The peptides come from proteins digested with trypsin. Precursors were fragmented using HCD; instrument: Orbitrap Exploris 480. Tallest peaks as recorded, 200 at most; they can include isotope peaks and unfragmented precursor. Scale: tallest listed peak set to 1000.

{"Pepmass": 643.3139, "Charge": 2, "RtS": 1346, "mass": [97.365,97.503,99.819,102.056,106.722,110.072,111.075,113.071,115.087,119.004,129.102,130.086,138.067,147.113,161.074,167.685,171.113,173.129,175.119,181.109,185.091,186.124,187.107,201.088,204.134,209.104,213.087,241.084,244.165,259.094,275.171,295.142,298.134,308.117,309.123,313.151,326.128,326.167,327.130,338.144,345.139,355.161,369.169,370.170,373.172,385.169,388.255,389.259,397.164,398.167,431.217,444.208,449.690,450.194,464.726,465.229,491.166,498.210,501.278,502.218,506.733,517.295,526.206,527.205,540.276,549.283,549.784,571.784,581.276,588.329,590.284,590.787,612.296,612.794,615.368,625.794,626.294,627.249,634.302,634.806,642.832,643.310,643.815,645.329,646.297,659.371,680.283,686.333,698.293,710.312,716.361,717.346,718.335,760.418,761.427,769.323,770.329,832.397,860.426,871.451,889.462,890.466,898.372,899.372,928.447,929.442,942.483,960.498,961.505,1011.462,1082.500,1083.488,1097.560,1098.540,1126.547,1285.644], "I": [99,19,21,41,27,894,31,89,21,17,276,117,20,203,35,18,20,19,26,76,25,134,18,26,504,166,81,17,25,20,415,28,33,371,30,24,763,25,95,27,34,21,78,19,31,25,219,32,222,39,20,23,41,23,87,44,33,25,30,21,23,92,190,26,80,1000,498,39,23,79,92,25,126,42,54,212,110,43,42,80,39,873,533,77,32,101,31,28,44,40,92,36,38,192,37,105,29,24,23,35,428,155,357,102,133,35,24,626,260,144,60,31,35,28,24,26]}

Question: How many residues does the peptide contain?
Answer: The peptide is 13 residues long.

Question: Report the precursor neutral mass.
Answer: It is 1284.613 Da, since (m/z − 1.00728) × 2 gives that value.

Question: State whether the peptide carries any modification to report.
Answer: Negative.

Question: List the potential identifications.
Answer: GMHAETAAELAGK (prob. 0.99)

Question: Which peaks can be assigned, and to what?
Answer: 102.056 = E immonium, 110.072 = H immonium, 111.075 = H immonium M+1, 129.102 = y(1)-18, 130.086 = y(1)-17, 147.113 = y(1), 161.074 = a(2), 181.109 = int. HA-28, 186.124 = y(2)-18, 187.107 = y(2)-17, 201.088 = int. AE, 204.134 = y(2), 209.104 = int. HA, 275.171 = y(3), 298.134 = a(3), 308.117 = b(3)-18, 309.123 = b(3)-18 M+1, 326.128 = b(3), 327.130 = b(3) M+1, 338.144 = int. HAE, 369.169 = a(4), 370.170 = a(4) M+1, 373.172 = int. AETA, 385.169 = b(8)(2+), 388.255 = y(4), 389.259 = y(4) M+1, 397.164 = b(4), 398.167 = b(4) M+1, 449.690 = b(9)(2+), 450.194 = b(9)(2+) M+1, 498.210 = a(5), 517.295 = y(5), 526.206 = b(5), 527.205 = b(5) M+1, 540.276 = y(11)-18(2+), 549.283 = y(11)(2+), 549.784 = y(11)(2+) M+1, 588.329 = y(6), 627.249 = b(6), 634.302 = prec-18(2+), 634.806 = prec-17(2+), 643.310 = prec(2+), 643.815 = prec(2+) M+1, 659.371 = y(7), 680.283 = b(7)-18, 698.293 = b(7), 760.418 = y(8), 761.427 = y(8) M+1, 769.323 = b(8), 770.329 = b(8) M+1, 871.451 = y(9)-18, 889.462 = y(9), 890.466 = y(9) M+1, 898.372 = b(9), 899.372 = b(9) M+1, 942.483 = y(10)-18, 960.498 = y(10), 961.505 = y(10) M+1, 1011.462 = b(10), 1082.500 = b(11), 1097.560 = y(11)
Apparently also in the isolation window: LSDAAGGTEPTPDAGSGATPR, 3+, precursor 643.30. Ions: 175.119 = y(1), 501.278 = y(5), 645.329 = y(7), 928.447 = y(10), 1126.547 = y(12)